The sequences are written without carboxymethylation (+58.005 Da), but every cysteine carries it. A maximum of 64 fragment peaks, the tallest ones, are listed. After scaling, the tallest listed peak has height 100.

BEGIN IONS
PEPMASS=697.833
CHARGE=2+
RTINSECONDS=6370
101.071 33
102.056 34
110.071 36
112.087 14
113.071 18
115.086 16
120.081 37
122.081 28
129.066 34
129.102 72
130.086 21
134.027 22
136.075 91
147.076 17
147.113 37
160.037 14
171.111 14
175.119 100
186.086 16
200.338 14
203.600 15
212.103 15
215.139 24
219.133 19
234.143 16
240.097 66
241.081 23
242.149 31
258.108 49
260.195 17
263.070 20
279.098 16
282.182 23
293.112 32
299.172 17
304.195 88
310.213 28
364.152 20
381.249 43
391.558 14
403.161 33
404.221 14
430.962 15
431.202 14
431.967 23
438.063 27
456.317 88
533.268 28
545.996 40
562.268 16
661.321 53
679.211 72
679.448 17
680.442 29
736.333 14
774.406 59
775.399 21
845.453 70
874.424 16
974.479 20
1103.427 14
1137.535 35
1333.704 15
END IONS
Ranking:
#1 EQYEALQEQTR (very high)
Chemical formula: C58H91N17O23
Monoisotopic mass: 1393.6474 Da
Intensity explained: 37%
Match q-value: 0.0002
From protein: Microtubule actin crosslinking factor 1 (MACF1, A0A8I3WPV5)
Protein positions: 3835-3845
Organism: Callithrix jacchus
Order not shown by the fragments: E1-Q2, Q9-T10
Labelled peaks: 175.119 (y1 +R), 404.221 (y3 +QT), 533.268 (y4 +E), 661.321 (y5 +Q), 774.406 (y6 +L), 845.453 (y7 +A), 974.479 (y8 +E), 1137.535 (y9 +Y), 258.108 (b2 +EQ), 240.097 (b2-H2O), 241.081 (b2-NH3), 403.161 (b3-H2O), 102.056 (a1), 101.071 (Imm-Q), 112.087 (Imm-R-NH3), 136.075 (Imm-Y)

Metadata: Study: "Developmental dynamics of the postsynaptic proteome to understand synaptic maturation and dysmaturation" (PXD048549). Organisms in this study: Callithrix jacchus and Mus musculus. The sample: health: normal; time: adult; extract: postsynaptic density fraction. The digest was prepared with trypsin. Recorded with HCD fragmentation (instrument: Q Exactive HF-X).